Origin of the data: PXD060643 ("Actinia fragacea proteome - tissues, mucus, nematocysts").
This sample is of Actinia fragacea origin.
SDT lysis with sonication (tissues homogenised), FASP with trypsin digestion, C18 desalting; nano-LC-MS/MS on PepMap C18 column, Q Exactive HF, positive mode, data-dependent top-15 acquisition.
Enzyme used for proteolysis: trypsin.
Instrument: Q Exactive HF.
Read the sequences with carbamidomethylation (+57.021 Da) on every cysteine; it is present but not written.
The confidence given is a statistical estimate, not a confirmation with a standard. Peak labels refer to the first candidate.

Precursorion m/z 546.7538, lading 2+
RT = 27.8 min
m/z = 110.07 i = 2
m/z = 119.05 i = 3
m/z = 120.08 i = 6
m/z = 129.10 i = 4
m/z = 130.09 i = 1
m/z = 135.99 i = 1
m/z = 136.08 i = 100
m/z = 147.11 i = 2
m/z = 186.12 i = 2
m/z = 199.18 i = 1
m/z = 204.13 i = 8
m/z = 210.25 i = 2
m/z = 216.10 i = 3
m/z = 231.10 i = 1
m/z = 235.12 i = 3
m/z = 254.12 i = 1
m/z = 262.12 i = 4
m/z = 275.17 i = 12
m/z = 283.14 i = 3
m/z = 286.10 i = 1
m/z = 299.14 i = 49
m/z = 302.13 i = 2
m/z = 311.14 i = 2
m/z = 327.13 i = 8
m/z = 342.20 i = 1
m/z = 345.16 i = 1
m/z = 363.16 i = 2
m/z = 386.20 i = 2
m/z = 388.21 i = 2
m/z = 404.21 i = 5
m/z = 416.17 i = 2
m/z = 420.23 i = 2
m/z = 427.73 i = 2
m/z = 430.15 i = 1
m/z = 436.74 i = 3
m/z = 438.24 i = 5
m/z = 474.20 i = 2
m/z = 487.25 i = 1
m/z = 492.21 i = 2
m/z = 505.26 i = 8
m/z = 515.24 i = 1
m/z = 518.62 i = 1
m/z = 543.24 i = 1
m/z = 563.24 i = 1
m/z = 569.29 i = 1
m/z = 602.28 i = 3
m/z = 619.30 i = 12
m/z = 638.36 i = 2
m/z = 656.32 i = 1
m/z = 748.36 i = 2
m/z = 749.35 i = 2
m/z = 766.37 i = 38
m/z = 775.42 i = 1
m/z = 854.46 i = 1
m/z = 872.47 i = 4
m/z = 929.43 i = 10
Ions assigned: imm. F (120.08), y1-H2O+ (129.10), y1-NH3+ (130.09), imm. Y (136.08), y1+ (147.11), y2-H2O+ (186.12), y2+ (204.13), internal NT (216.10), internal TE (231.10), y3+ (275.17), a2+ (283.14), internal TEA (302.13), b2+ (311.14), y4-H2O+ (386.20), y4+ (404.21), internal NTEA (416.17), b3+ (474.20), y5-H2O+ (487.25), y5+ (505.26), y6-NH3+ (602.28), y6+ (619.30), y8+ (929.43)
Top hit: YFYNTEAGK [99%]
Monoisotopic mass: 1091.4924 Da
Matched intensity: 55%
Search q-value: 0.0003
Observed mass: 1091.493 Da
Order not shown by the fragments: none